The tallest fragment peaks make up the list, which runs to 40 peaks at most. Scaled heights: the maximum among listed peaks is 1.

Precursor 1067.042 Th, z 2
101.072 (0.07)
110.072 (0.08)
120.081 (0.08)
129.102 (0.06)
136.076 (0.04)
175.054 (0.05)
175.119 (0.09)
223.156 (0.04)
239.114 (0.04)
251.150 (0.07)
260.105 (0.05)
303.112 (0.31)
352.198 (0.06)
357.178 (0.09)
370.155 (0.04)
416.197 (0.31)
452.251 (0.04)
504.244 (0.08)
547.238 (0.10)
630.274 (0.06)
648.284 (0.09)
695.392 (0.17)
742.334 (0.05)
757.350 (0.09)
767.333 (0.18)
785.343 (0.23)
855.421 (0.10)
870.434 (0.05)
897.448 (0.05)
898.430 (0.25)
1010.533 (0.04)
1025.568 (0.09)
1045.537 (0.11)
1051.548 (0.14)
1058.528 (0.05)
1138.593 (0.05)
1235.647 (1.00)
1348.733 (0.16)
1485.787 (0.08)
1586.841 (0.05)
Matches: {"(carb)-MQIMTHLPGAISDMIYIR": 0.99}
PTMs: carbamylation on the N-terminus; Source protein: D-beta-hydroxybutyrate dehydrogenase, mitochondrial (BDH1, Q02338); Position in protein: 326-343; Neutral mass: 2132.069 Da; Order not shown by the fragments: G9-A10, S12-D13, M14-I17
Peaks accounted for: y(1) = 175.119, y(5) = 695.392, y(7) = 897.448, y(8) = 1010.533, y(10) = 1138.593, y(11) = 1235.647, y(12) = 1348.733, y(13) = 1485.787, y(14) = 1586.841, b(1) = 175.054, b(2) = 303.112, b(3) = 416.197, b(4) = 547.238, b(5) = 648.284, b(6) = 785.343, b(7) = 898.430, b(5)-H2O = 630.274, b(6)-H2O = 767.333, a(6) = 757.350, a(7) = 870.434, prec-NH3++ = 1058.528, internal-HL-CO = 223.156, internal-TH = 239.114, internal-HL = 251.150, internal-THL = 352.198, internal-MTH = 370.155, immonium Q = 101.072, immonium H = 110.072, immonium Y = 136.076

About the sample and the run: Origin (species): Homo sapiens. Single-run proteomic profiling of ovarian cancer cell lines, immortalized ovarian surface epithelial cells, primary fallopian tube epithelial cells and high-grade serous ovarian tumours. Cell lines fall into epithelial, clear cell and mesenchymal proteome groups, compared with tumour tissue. The sample: material: cell line; strain: SNU119. Proteolysis: trypsin. Ion dissociation was performed by HCD.